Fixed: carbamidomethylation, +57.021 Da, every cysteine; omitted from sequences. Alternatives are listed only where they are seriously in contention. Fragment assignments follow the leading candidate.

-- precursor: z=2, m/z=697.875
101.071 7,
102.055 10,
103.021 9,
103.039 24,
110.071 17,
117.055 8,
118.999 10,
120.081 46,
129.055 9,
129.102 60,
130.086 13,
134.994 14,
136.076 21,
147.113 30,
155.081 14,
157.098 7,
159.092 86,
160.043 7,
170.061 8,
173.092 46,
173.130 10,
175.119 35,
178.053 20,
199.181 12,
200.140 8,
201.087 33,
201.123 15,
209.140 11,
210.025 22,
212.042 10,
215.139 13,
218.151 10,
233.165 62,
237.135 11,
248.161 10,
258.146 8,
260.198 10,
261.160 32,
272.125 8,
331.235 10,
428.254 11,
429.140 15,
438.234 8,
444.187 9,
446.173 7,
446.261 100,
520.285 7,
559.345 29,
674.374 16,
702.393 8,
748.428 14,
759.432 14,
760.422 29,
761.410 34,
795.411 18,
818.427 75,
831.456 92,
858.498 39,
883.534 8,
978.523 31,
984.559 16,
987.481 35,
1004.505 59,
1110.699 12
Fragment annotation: 147.113 is y1 +K, 218.151 is y2 +A, 331.235 is y3 +I, 559.345 is y5 +EV, 760.422 is y7 +SN, 831.456 is y8 +A, 978.523 is y9 +F, 129.102 is y1-H2O, 130.086 is y1-NH3, 200.140 is y2-H2O, 201.123 is y2-NH3, 102.055 is Imm-E, 120.081 is Imm-F
Assignment: M[Oxidation]RIFASNEVIAK, 0.99
PTMs: oxidation on M1 | Cleavages seen: 7 of 11 | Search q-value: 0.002 | Neutral mass: 1393.735 Da

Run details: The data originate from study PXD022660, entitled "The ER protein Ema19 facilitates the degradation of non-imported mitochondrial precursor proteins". Species listed for the study: Chlamydomonas reinhardtii and Saccharomyces cerevisiae. Recorded for this sample: material: cell lysate; medium: full medium with 2% glucose; extract: GFP-Trap co-immunoprecipitation, on-bead tryptic digest. Digestion was done with trypsin. The mass spectrometer was Q Exactive HF. Fragments with a clear isotope pattern were recalculated as singly charged ions.